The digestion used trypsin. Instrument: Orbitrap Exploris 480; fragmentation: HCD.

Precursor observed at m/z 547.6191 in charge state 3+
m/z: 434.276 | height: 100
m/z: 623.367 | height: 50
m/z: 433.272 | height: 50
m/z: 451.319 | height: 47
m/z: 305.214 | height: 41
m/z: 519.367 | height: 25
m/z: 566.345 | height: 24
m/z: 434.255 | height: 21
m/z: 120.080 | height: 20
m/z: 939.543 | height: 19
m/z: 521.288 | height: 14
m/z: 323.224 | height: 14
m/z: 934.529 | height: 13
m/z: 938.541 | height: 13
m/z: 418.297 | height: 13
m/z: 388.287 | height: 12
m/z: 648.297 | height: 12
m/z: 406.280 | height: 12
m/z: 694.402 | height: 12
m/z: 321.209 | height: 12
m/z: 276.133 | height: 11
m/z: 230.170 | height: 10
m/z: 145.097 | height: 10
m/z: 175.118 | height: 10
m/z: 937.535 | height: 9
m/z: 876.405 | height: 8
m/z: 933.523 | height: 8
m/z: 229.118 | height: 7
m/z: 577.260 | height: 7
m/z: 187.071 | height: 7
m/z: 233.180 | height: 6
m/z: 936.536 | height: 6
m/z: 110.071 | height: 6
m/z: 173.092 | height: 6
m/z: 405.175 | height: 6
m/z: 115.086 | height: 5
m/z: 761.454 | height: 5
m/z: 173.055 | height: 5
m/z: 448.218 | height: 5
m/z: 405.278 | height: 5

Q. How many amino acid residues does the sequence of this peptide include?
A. Length: 13 residues.

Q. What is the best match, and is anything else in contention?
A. TAFQEALDAAGDK[TMTpro]
Est. probability: 99%

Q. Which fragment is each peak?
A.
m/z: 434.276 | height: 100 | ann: none
m/z: 623.367 | height: 50 | ann: y3
m/z: 433.272 | height: 50 | ann: none
m/z: 451.319 | height: 47 | ann: y1
m/z: 305.214 | height: 41 | ann: tag ion
m/z: 519.367 | height: 25 | ann: none
m/z: 566.345 | height: 24 | ann: y2
m/z: 434.255 | height: 21 | ann: none
m/z: 120.080 | height: 20 | ann: Imm-F
m/z: 939.543 | height: 19 | ann: none
m/z: 521.288 | height: 14 | ann: none
m/z: 323.224 | height: 14 | ann: none
m/z: 934.529 | height: 13 | ann: none
m/z: 938.541 | height: 13 | ann: none
m/z: 418.297 | height: 13 | ann: none
m/z: 388.287 | height: 12 | ann: none
m/z: 648.297 | height: 12 | ann: b6
m/z: 406.280 | height: 12 | ann: none
m/z: 694.402 | height: 12 | ann: y4
m/z: 321.209 | height: 12 | ann: none
m/z: 276.133 | height: 11 | ann: none
m/z: 230.170 | height: 10 | ann: none
m/z: 145.097 | height: 10 | ann: a2
m/z: 175.118 | height: 10 | ann: none
m/z: 937.535 | height: 9 | ann: none
m/z: 876.405 | height: 8 | ann: b8
m/z: 933.523 | height: 8 | ann: none
m/z: 229.118 | height: 7 | ann: none
m/z: 577.260 | height: 7 | ann: b5
m/z: 187.071 | height: 7 | ann: none
m/z: 233.180 | height: 6 | ann: none
m/z: 936.536 | height: 6 | ann: none
m/z: 110.071 | height: 6 | ann: none
m/z: 173.092 | height: 6 | ann: b2
m/z: 405.175 | height: 6 | ann: int FQE
m/z: 115.086 | height: 5 | ann: none
m/z: 761.454 | height: 5 | ann: none
m/z: 173.055 | height: 5 | ann: none
m/z: 448.218 | height: 5 | ann: b4
m/z: 405.278 | height: 5 | ann: none